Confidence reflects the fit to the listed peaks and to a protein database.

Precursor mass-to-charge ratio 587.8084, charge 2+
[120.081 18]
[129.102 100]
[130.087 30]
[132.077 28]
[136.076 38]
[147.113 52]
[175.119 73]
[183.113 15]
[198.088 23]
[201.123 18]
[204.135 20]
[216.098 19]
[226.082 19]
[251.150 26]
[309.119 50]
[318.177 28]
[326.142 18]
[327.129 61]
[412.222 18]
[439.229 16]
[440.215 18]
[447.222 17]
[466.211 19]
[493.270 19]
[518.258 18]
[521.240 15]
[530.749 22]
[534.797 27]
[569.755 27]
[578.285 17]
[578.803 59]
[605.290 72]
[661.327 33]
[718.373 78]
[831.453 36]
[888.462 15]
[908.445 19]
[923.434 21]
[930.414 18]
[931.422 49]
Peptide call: QSQILSAEGNK
Confidence: 0.99
PTMs: none; Calculated mass: 1173.5990 Da; Precursor error: +2.8 ppm; Explained intensity: 53%; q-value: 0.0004; Observed mass: 1173.602 Da; Residues whose order the peaks leave open: Q1-S2, G9-N10
Interpreted peaks:
[120.081 18] "n/a"
[129.102 100] "y1-H2O"
[130.087 30] "y1-NH3"
[132.077 28] "n/a"
[136.076 38] "n/a"
[147.113 52] "y1"
[175.119 73] "n/a"
[183.113 15] "internal LS-H2O"
[198.088 23] "b2-H2O"
[201.123 18] "internal LS"
[204.135 20] "n/a"
[216.098 19] "b2"
[226.082 19] "n/a"
[251.150 26] "n/a"
[309.119 50] "n/a"
[318.177 28] "y3"
[326.142 18] "b3-H2O"
[327.129 61] "b3-NH3"
[412.222 18] "n/a"
[439.229 16] "b4-H2O"
[440.215 18] "b4-NH3"
[447.222 17] "y4"
[466.211 19] "n/a"
[493.270 19] "n/a"
[518.258 18] "y5"
[521.240 15] "n/a"
[530.749 22] "n/a"
[534.797 27] "n/a"
[569.755 27] "n/a"
[578.285 17] "n/a"
[578.803 59] "parent-H2O++"
[605.290 72] "y6"
[661.327 33] "n/a"
[718.373 78] "y7"
[831.453 36] "y8"
[888.462 15] "n/a"
[908.445 19] "n/a"
[923.434 21] "n/a"
[930.414 18] "n/a"
[931.422 49] "n/a"

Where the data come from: Proteolysis: trypsin. Acquired on Q Exactive HF with HCD.